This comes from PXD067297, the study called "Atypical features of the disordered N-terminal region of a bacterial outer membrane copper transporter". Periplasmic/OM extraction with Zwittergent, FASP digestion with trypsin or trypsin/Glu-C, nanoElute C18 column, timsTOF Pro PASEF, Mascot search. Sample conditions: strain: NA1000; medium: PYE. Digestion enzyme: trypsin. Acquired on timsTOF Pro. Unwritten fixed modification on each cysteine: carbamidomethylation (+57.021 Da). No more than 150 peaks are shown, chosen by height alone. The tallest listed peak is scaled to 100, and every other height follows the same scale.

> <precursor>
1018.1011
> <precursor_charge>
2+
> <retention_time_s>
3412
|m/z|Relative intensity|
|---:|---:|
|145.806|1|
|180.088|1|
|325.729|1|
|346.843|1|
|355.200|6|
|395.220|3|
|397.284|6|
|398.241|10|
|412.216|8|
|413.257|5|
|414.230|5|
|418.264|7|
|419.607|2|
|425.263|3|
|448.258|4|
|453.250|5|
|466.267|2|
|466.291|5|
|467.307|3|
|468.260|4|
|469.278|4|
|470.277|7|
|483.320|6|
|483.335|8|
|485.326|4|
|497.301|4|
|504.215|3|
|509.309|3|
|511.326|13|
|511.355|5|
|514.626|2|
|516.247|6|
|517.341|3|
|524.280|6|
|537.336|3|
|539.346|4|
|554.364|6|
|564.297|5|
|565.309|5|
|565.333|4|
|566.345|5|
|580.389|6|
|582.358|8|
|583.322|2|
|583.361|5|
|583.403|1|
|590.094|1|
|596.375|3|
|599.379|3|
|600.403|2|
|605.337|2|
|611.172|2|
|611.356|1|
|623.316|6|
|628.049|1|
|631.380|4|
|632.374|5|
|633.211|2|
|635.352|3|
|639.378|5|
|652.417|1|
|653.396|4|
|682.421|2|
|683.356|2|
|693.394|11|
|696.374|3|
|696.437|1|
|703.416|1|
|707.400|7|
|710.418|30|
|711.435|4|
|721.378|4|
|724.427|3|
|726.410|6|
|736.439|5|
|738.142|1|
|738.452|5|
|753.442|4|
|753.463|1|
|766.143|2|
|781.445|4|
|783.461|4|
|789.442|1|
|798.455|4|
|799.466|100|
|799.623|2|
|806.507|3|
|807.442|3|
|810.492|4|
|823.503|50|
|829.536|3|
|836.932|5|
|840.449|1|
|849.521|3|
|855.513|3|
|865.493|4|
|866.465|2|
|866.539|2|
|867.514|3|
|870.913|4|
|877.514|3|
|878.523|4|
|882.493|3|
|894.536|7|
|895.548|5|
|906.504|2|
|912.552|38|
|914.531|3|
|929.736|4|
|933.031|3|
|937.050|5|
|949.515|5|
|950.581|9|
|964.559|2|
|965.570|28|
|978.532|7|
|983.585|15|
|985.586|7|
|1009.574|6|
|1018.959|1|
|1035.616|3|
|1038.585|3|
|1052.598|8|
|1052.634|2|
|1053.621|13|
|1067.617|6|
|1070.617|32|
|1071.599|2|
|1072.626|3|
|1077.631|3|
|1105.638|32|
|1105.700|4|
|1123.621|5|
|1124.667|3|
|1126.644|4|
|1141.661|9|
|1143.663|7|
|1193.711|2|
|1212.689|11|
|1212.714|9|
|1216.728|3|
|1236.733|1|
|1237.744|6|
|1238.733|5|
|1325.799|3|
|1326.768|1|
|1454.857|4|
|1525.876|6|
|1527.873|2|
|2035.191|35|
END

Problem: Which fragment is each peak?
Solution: {"418.264": "y4", "517.341": "y5", "631.380": "y7", "799.466": "y9", "912.552": "y10", "983.585": "y11", "1070.617": "y12", "1141.661": "y13", "1212.689": "y14", "1325.799": "y15", "933.031": "y20++", "398.241": "b4", "511.326": "b5", "582.358": "b6", "710.418": "b7", "823.503": "b8", "894.536": "b9", "965.570": "b10", "1052.598": "b11", "1236.733": "b13", "781.445": "y9-H2O", "810.492": "y18-H2O++", "867.514": "y19-H2O++", "565.333": "b6-NH3", "693.394": "b7-NH3", "877.514": "b9-NH3", "1105.638": "b12-H2O", "554.364": "a6", "682.421": "a7", "866.539": "a9", "1009.574": "precursor-NH3++", "2035.191": "precursor", "583.361": "b6 M+1", "878.523": "b9-NH3 M+1"}

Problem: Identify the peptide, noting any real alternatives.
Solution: AVLNIAQIAASALPAGGVATVK
ID confidence: 99%

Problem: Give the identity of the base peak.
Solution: m/z 799.466 corresponds to y9, i.e. the last 9 residues (PAGGVATVK), charge 1+.

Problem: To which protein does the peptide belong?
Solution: Histidine phosphotransferase ChpT (chpT, A0A0H3CDR5), residues 128 to 149.

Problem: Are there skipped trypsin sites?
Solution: There are none.